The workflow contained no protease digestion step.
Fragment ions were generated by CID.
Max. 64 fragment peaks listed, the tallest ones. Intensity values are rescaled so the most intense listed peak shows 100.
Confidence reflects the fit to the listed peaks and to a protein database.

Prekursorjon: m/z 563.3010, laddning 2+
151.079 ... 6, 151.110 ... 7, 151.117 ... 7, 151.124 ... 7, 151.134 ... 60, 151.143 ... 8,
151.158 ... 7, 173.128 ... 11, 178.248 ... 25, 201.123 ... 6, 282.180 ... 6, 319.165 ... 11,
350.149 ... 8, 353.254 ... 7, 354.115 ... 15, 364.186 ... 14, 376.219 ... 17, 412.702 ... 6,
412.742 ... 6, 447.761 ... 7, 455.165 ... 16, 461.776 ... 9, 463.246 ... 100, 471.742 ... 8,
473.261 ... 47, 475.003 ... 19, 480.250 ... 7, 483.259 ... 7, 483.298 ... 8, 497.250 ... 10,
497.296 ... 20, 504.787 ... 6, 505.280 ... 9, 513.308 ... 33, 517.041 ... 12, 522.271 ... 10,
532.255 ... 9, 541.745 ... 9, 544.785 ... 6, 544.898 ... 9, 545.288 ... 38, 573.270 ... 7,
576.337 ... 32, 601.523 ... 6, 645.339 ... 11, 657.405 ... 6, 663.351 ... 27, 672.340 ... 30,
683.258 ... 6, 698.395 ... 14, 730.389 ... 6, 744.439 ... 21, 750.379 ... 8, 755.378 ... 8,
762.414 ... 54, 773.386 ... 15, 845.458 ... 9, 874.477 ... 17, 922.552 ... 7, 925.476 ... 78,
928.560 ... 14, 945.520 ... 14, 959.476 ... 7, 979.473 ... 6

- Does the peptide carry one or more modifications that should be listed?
  No reportable modification.

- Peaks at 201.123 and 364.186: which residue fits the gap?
  Spacing 163.063 -> tyrosine (Y), residue mass 163.063.

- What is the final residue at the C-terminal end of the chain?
  Lysine, K.

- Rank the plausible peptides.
  SLYWLSTQK
Certainty: near certain

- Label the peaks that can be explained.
  376.219 is y3 +TQK | 463.246 is y4 +S | 576.337 is y5 +L | 762.414 is y6 +W | 925.476 is y7 +Y | 201.123 is b2 +SL | 364.186 is b3 +Y | 663.351 is b5 +WL | 750.379 is b6 +S | 979.473 is b8 +TQ | 532.255 is b4-H2O | 645.339 is b5-H2O | 173.128 is a2

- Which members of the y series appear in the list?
  y3, y4, y5, y6 and y7.

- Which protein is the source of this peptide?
  TATA box-binding protein-associated factor RNA polymerase I subunit B (TAF1B, Q53T94), residues 510 to 518.

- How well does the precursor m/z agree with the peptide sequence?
  The theoretical m/z is 563.3006, which gives an error of +0.7 ppm.